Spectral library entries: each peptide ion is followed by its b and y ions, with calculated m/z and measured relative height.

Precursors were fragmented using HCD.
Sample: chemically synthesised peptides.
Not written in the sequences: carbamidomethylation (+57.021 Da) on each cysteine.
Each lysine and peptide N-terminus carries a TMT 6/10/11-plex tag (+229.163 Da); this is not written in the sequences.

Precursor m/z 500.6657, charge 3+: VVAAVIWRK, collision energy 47
[266.692, 2%] "y2^2"
[329.239, 54%] "b1"
[359.732, 3%] "y3^2"
[376.276, 60%] "y1"
[416.274, 5%] "y4^2"
[428.307, 43%] "b2"
[465.808, 1%] "y5^2"
[499.344, 87%] "b3"
[501.327, 3%] "y6^2"
[532.377, 2%] "y2"
[536.845, 5%] "y7^2"
[562.861, 2%] "b8^2"
[570.381, 100%] "b4"
[586.379, 7%] "y8^2"
[669.450, 34%] "b5"
[718.456, 3%] "y3"
[782.534, 6%] "b6"
[831.540, 3%] "y4"
[930.609, 3%] "y5"
[1001.646, 4%] "y6"
[1072.683, 7%] "y7"
[1171.751, 6%] "y8"

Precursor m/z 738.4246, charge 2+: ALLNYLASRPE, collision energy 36
[245.113, 45%] "y2"
[301.207, 52%] "b1"
[401.214, 4%] "y3"
[414.291, 48%] "b2"
[488.246, 5%] "y4"
[527.375, 27%] "b3"
[559.283, 13%] "y5"
[616.372, 100%] "b9^2"
[641.418, 46%] "b4"
[664.898, 10%] "b10^2"
[672.367, 18%] "y6"
[804.482, 42%] "b5"
[835.431, 14%] "y7"
[917.566, 22%] "b6"
[949.474, 29%] "y8"
[988.603, 14%] "b7"
[1062.558, 32%] "y9"
[1075.635, 9%] "b8"
[1175.642, 21%] "y10"

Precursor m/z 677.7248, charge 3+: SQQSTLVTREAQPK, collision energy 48
[237.168, 3%] "y2^2"
[317.202, 38%] "b1"
[376.276, 38%] "y1"
[445.261, 26%] "b2"
[473.328, 100%] "y2"
[573.319, 29%] "b3"
[601.387, 3%] "y3"
[660.351, 25%] "b4"
[672.424, 7%] "y4"
[761.399, 43%] "b5"
[801.467, 7%] "y5"
[874.483, 21%] "b6"
[973.552, 8%] "b7"

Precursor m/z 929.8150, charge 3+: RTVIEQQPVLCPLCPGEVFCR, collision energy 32
[175.119, 5%] "y1"
[335.150, 4%] "y2"
[414.761, 7%] "b5^2"
[432.705, 8%] "y7^2"
[478.790, 12%] "b6^2"
[482.218, 7%] "y3"
[512.721, 12%] "y8^2"
[542.819, 85%] "b7^2"
[581.286, 10%] "y4"
[591.346, 42%] "b8^2"
[617.789, 21%] "y10^2"
[640.880, 100%] "b9^2"
[697.422, 64%] "b10^2"
[697.804, 10%] "y11^2"
[699.471, 4%] "b4"
[767.350, 5%] "y6"
[777.437, 61%] "b11^2"
[828.514, 7%] "b5"
[852.407, 8%] "y14^2"
[864.403, 69%] "y7"
[882.506, 11%] "b13^2"
[956.573, 8%] "b6"
[962.521, 6%] "b14^2"
[1024.434, 25%] "y8"
[1084.631, 23%] "b7"
[1137.518, 7%] "y9"
[1234.571, 65%] "y10"
[1280.752, 8%] "b9"
[1393.836, 8%] "b10"
[1394.601, 19%] "y11"
[1507.685, 14%] "y12"

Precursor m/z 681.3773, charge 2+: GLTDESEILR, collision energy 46
[175.119, 100%] "y1"
[287.192, 43%] "b1"
[288.203, 14%] "y2"
[400.276, 27%] "b2"
[401.287, 24%] "y3"
[501.323, 16%] "b3"
[530.330, 4%] "y4"
[616.350, 75%] "b4"
[617.362, 31%] "y5"
[745.393, 37%] "b5"
[746.404, 31%] "y6"
[832.425, 24%] "b6"
[861.431, 4%] "y7"
[961.468, 16%] "b7"
[962.479, 10%] "y8"

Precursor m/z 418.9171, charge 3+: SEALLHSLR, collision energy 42
[175.119, 48%] "y1"
[256.651, 22%] "y4^2"
[288.203, 10%] "y2"
[313.193, 1%] "y5^2"
[317.202, 17%] "b1"
[375.235, 49%] "y3"
[446.245, 100%] "b2"
[512.294, 32%] "y4"
[517.282, 96%] "b3"
[625.378, 8%] "y5"
[630.366, 21%] "b4"
[738.462, 1%] "y6"
[743.450, 2%] "b5"

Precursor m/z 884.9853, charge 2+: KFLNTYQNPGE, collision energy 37
[148.060, 5%] "y1"
[205.082, 15%] "y2"
[302.135, 100%] "y3"
[416.178, 6%] "y4"
[531.839, 73%] "b5^2"
[587.428, 48%] "b1"
[613.371, 35%] "b6^2"
[677.400, 44%] "b7^2"
[734.422, 11%] "b8^2"
[734.497, 17%] "b2"
[847.581, 18%] "b3"
[961.624, 33%] "b4"
[1062.671, 17%] "b5"
[1225.734, 9%] "b6"
[1353.793, 7%] "b7"
[1467.836, 3%] "b8"

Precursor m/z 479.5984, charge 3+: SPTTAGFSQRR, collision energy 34
[166.114, 3%] "y2^2"
[175.119, 100%] "y1"
[273.659, 8%] "y4^2"
[317.202, 62%] "b1"
[331.220, 4%] "y2"
[347.193, 8%] "y5^2"
[375.704, 11%] "y6^2"
[411.222, 9%] "y7^2"
[414.255, 1%] "b2"
[461.746, 11%] "y8^2"
[512.270, 10%] "y9^2"
[515.303, 36%] "b3"
[546.311, 12%] "y4"
[560.797, 68%] "y10^2"
[616.350, 45%] "b4"
[631.838, 18%] "b10^2"
[687.387, 14%] "b5"
[693.379, 3%] "y5"
[744.409, 37%] "b6"
[750.401, 12%] "y6"
[821.438, 6%] "y7"
[891.477, 5%] "b7"
[922.485, 5%] "y8"
[978.509, 2%] "b8"
[1023.533, 4%] "y9"
[1106.568, 2%] "b9"

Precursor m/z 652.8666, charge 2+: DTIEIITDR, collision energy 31
[175.119, 100%] "y1"
[290.146, 4%] "y2"
[345.197, 27%] "b1"
[391.194, 6%] "y3"
[446.245, 16%] "b2"
[504.278, 6%] "y4"
[559.329, 16%] "b3"
[617.362, 24%] "y5"
[688.371, 70%] "b4"
[746.404, 10%] "y6"
[801.456, 51%] "b5"
[859.488, 9%] "y7"
[914.540, 23%] "b6"
[960.536, 26%] "y8"
[1015.587, 5%] "b7"
[1130.614, 36%] "b8"